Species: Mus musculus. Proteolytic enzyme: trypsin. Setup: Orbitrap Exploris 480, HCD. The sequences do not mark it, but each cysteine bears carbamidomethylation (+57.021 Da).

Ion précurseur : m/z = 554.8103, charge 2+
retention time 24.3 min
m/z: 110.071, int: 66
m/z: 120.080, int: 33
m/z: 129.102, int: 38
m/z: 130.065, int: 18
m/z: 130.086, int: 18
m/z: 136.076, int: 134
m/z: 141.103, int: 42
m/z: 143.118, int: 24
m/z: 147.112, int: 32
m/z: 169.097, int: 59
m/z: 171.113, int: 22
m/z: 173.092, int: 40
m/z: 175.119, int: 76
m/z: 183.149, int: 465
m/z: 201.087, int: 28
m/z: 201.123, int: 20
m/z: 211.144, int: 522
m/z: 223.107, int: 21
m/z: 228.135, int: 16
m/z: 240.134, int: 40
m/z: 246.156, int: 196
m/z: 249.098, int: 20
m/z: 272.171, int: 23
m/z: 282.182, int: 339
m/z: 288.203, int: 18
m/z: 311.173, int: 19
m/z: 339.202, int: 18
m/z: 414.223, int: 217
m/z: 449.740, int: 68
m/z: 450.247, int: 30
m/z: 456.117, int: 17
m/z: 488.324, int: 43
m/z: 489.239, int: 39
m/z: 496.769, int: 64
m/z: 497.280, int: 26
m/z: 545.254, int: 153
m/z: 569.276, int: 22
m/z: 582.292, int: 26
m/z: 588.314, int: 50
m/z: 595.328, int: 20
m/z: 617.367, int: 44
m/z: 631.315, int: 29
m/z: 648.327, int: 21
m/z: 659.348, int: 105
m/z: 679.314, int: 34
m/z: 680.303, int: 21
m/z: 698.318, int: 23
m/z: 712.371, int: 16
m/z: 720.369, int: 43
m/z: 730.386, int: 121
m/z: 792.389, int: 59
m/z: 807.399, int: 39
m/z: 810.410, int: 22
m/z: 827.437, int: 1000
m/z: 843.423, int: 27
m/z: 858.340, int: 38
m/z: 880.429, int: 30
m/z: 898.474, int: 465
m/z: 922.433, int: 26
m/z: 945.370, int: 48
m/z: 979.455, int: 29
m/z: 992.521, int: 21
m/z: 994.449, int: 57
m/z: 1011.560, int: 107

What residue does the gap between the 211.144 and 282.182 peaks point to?
Measured gap 71.038 versus residue mass 71.037: a match to alanine (A).

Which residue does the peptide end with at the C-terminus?
It is arginine (R).

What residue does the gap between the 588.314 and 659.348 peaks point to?
Difference 71.034, in line with alanine (A) (residue mass 71.037).

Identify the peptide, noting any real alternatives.
PLAPAAVQDAR (0.99)

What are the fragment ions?
141.10	internal AP-CO
143.12	internal AV-CO
169.10	internal AP
171.11	internal AV
175.12	y1+
183.15	a2+
211.14	b2+
228.14	internal VQ
240.13	internal APA
246.16	y2+
282.18	b3+
311.17	internal APAA
339.20	internal PAAV
414.22	y8++
449.74	y9++
489.24	y4+
497.28	y10-H2O++
582.29	internal PAAVQD
588.31	y5+
659.35	y6+
712.37	y7-H2O+
730.39	y7+
810.41	y8-NH3+
827.44	y8+
898.47	y9+
1011.56	y10+

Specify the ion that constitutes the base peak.
Peak at m/z 827.437, assigned y8+: the last 8 residues (PAAVQDAR), charge 1+.